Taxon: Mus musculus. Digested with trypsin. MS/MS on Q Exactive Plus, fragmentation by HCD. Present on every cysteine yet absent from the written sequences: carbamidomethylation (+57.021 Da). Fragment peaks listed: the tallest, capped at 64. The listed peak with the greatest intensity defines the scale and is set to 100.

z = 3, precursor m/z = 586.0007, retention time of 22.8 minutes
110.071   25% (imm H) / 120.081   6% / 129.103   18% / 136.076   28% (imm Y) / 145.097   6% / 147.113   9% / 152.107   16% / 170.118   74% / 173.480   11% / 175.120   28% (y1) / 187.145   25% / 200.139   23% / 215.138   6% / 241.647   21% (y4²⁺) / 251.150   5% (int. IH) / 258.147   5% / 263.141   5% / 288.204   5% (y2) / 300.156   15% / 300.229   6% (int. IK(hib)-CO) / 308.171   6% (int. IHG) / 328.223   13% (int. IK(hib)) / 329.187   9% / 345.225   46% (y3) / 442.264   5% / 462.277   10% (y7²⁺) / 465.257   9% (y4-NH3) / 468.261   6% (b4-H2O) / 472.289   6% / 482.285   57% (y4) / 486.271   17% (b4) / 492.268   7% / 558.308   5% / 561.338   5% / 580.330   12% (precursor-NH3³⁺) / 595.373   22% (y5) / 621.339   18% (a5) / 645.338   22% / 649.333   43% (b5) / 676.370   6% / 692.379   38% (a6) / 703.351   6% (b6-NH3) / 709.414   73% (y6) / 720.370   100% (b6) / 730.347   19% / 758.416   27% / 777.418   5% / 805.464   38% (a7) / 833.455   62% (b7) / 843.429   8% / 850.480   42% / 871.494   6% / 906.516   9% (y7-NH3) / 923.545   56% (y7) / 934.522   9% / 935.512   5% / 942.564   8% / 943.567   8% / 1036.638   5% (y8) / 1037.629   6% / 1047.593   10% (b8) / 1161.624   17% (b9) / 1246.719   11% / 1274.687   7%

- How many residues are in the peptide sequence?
  Number of residues: 14.

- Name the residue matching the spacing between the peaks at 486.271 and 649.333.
  The residue mass of tyrosine (Y) is 163.063, which matches the gap of 163.062.

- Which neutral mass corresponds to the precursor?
  1754.980 Da, which is the difference m/z − 1.00728 multiplied by 3.

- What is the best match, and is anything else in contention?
  REISYAIK(hib)NIHGIR (90%)

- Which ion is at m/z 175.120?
  m/z 175.120 is identified as y1, representing the last residue (R), charge 1+.

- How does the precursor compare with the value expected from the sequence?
  That is an error of +0.6 ppm, since the calculated m/z is 586.0003.

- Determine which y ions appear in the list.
  y1, y2, y3, y4, y5, y6, y7 and y8.

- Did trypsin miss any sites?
  The missed-cleavage count is 1, with no cut after R1.